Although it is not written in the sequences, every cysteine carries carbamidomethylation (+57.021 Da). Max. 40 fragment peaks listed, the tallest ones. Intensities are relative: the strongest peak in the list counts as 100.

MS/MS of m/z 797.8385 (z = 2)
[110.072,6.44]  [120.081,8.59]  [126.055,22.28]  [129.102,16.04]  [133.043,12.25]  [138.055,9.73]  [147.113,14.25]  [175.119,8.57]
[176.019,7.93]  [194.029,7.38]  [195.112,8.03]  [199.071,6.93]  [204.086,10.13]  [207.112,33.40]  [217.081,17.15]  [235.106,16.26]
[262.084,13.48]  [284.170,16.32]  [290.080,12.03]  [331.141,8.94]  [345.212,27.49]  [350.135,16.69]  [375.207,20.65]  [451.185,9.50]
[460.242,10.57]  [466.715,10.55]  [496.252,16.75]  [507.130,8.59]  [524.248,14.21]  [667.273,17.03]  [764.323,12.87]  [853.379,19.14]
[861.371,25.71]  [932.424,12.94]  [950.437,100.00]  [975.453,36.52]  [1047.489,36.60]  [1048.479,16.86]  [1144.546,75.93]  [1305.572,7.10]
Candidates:
  CECGILGNCADPTK, probability 90%
Modified residues: only the fixed ones; Molecular formula: C62H103N19O24S3; Calculated monoisotopic mass: 1593.6585 Da; Precursor error: +2.4 ppm; Bond coverage: 6 of 13; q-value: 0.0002; Measured neutral mass: 1593.662 Da; Order not fixed by the main ion series: C1-E2, C3-G4, L6-A10, P12-T13
Annotated peaks:
975.453  y9
345.212  y3
129.102  y1-18
147.113  y1
262.084  a2
133.043  a1
290.080  b2
460.242  y4
507.130  b4
1305.572  y12
Apparently also in the isolation window: SFDTPPPPMEPDHK, charge 2, m/z 797.86; its peaks: b2 235.106, y2 284.170, b3 350.135, b4 451.185, y4 496.252, y7 853.379, y8 950.437, y9 1047.489, y10 1144.546

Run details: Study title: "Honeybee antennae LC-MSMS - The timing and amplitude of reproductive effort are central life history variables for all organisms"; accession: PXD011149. Sample species: Apis mellifera. The study asks why honey bees selected for royal jelly production raise far more queens, focusing on sensory differences in nurse bees. Antennal proteomes of nurse bees from unselected Italian bees and royal jelly bees (3 colonies each) were compared by label-free quantification. The digest was prepared with trypsin. Instrument | Q Exactive.